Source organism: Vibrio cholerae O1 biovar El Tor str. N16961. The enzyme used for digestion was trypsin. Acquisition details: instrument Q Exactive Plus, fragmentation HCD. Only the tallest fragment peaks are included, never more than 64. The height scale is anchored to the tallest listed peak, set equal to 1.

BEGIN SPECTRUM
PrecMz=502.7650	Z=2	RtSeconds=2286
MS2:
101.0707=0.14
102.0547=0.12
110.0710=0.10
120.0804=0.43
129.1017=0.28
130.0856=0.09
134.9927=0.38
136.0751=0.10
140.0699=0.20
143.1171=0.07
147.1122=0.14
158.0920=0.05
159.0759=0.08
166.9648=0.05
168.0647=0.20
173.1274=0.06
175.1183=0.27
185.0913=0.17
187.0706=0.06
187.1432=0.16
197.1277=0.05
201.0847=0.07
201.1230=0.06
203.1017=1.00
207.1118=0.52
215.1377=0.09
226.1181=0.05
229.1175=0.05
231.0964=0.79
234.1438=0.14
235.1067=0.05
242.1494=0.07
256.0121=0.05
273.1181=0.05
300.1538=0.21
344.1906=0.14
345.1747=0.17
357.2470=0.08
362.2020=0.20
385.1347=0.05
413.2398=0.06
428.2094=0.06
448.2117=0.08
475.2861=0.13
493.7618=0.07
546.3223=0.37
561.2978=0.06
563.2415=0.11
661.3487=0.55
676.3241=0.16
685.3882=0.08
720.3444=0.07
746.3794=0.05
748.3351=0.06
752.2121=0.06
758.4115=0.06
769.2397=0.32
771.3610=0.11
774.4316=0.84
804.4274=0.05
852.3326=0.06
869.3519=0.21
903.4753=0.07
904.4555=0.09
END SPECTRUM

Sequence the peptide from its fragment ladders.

The precursor ion (m/z 502.7650, charge 2+) has a neutral mass of 1003.515 Da.

y ladder, starting at 19.018 for water plus a proton, read from the C-terminus:
y1 147.1122: +128.0944 = K
y2 234.1438: +87.0316 = S
y3 362.2020: +128.0582 = Q
y4 475.2861: +113.0841 = L/I
y5 546.3223: +71.0362 = A
y6 661.3487: +115.0264 = D
y7 774.4316: +113.0829 = L/I
y8 903.4753: +129.0437 = E
Going from the last y ion to the whole peptide (MH+): 101.05 = T

The peptide that matches is TELDAIQSK, with a calculated mass of 1003.519 Da. The masses do not tell L from I, so that choice is not read from the ladders.

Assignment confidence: high
Peaks accounted for:
a2 203.1017
y7 774.4316
b2 231.0964
y6 661.3487
y5 546.3223
y1-H2O 129.1017
int. LDA 300.1538
y3 362.2020
y3-NH3 345.1747
y1 147.1122
Q immonium 101.0707
y2 234.1438
y3-H2O 344.1906
y4 475.2861
E immonium 102.0547
y1-NH3 130.0856
int. DA-CO 159.0759
y8 903.4753
int. IQ 242.1494
p-H2O^2 493.7618
int. DAIQ 428.2094
int. LDAI 413.2398
int. LD-CO 201.1230
int. DA 187.0706
int. LD 229.1175